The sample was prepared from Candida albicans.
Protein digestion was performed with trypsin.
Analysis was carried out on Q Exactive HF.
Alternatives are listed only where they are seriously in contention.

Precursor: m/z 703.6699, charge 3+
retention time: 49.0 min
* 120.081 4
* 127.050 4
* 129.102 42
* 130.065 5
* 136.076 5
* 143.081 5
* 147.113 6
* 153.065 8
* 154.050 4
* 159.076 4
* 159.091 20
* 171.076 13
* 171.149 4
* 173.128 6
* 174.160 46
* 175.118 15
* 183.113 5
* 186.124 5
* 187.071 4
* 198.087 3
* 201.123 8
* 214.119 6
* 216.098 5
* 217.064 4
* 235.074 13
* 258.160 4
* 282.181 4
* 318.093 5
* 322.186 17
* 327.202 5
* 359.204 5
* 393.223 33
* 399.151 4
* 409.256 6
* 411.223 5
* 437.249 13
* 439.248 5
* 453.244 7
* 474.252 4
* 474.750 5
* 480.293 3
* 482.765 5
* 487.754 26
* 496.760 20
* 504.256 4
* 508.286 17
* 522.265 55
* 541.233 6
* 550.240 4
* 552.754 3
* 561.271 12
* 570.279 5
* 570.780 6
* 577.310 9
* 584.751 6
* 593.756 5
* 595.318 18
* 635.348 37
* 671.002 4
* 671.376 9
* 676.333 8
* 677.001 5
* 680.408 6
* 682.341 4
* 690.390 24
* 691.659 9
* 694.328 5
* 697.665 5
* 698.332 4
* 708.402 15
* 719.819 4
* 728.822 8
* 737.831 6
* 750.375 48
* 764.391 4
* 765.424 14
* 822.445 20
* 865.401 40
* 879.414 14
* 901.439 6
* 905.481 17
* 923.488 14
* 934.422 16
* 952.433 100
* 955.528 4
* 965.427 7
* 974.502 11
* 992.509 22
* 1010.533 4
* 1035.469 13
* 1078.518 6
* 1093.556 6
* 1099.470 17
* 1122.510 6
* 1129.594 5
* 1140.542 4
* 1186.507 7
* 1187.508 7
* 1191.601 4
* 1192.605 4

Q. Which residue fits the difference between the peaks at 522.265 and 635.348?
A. The spacing of 113.083 matches leucine or isoleucine (L/I), whose residue mass is 113.084.

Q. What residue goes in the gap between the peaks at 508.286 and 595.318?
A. Here the gap is 87.032, a match for serine (S) with its residue mass of 87.032.

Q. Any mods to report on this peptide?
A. Yes, this peptide carries oxidation on M12.

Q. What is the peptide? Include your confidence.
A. VTVHASIGGTSM[Oxidation]SDDIEAFR
How sure: confident
Not ruled out: none

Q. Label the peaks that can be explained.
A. 120.08 = imm. F | 159.08 = AS internal | 173.13 = a2 | 175.12 = y1 | 183.11 = b2-H2O | 198.09 = GGT-H2O internal | 201.12 = b2 | 216.10 = GGT internal | 217.06 = SM[Oxidation]-H2O internal | 235.07 = SM[Oxidation] internal | 282.18 = b3-H2O | 318.09 = SDD internal | 322.19 = y2 | 393.22 = y3 | 409.26 = a4 | 437.25 = b4 | 453.24 = b10-H2O²⁺ | 480.29 = a5 | 496.76 = b11-H2O²⁺ | 504.26 = y4-H2O | 508.29 = b5 | 522.27 = y4 | 541.23 = y9-H2O²⁺ | 550.24 = y9²⁺ | 570.28 = b12-H2O²⁺ | 570.78 = b12-H2O²⁺+i | 577.31 = b6-H2O | 584.75 = y10-H2O²⁺ | 593.76 = y10²⁺ | 595.32 = b6 | 635.35 = y5 | 680.41 = a7 | 690.39 = b7-H2O | 697.67 = precursor-H2O³⁺ | 708.40 = b7 | 728.82 = b15-H2O²⁺ | 737.83 = b15²⁺ | 750.38 = y6 | 765.42 = b8 | 822.45 = b9 | 865.40 = y7 | 905.48 = b10-H2O | 923.49 = b10 | 934.42 = y8-H2O | 952.43 = y8 | 992.51 = b11-H2O | 1035.47 = y9-CH4SO | 1093.56 = b12-CH4SO | 1099.47 = y9 | 1122.51 = y10-CH4SO | 1186.51 = y10 | 1187.51 = y10+i

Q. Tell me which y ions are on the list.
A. y1, y2, y3, y4, y5, y6, y7, y8, y9 and y10.

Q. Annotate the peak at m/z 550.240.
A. For m/z 550.240, the assignment is y9²⁺: the last 9 residues (MSDDIEAFR), charge 2+.

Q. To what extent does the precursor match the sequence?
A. Referenced to the computed m/z of 703.6688, the error is +1.6 ppm.

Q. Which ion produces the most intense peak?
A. The annotation at m/z 952.433 is y8, which stands for the last 8 residues (SDDIEAFR), charge 1+.